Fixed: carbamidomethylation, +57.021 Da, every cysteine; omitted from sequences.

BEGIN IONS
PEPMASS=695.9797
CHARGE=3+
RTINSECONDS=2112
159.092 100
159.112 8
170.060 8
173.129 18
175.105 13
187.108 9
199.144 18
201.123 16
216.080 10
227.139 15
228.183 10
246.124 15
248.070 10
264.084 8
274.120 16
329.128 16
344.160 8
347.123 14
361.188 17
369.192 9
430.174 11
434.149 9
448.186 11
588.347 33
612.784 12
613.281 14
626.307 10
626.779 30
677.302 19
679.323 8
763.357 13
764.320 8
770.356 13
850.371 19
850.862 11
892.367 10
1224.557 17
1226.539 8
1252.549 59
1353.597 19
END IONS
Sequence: no confident match
Precursor neutral mass: 2084.917 Da

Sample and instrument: The sample originates from Equus caballus. Paired proteomic comparison of seminal plasma and spermatozoa fractions obtained from the same ejaculates of adult stallions. The aim is to compare abundance-based functional specialization between the two semen compartments. Digestion was done with trypsin. The spectra come from Q Exactive HF, and fragmentation was by HCD.